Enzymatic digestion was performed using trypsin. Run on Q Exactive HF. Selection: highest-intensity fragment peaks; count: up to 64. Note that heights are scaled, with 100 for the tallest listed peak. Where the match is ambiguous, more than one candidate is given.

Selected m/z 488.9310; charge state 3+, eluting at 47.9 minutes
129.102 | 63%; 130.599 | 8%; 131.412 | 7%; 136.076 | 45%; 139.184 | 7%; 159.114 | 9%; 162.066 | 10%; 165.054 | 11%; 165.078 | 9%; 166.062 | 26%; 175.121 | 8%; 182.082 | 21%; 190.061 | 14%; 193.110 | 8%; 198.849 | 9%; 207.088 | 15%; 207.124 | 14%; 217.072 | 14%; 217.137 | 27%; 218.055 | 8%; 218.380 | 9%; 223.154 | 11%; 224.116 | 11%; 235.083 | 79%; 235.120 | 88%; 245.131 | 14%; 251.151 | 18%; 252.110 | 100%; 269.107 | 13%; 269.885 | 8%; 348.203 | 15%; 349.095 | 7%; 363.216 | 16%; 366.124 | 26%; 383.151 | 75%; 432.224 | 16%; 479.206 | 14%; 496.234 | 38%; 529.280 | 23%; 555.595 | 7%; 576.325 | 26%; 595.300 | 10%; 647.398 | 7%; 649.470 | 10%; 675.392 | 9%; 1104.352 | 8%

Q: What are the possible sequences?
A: NHMLVGGVKPHLY
How sure: high, 99%

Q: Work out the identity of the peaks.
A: imm Y 136.076; y1 182.082; internal PH-CO 207.124; internal ML-CO 217.137; internal HL-CO 223.154; a2 224.116; b2-NH3 235.083; internal PH 235.120; internal ML 245.131; internal HL 251.151; b2 252.110; internal HM 269.107; internal PHL 348.203; internal KPH 363.216; b3-NH3 366.124; b3 383.151; y3 432.224; b4-NH3 479.206; b4 496.234; y4 529.280; b5 595.300

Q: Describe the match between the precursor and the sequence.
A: The expected m/z is 488.9309, making the error +0.3 ppm.

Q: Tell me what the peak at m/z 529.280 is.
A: Peak at m/z 529.280, assigned y4: the last 4 residues (PHLY), charge 1+.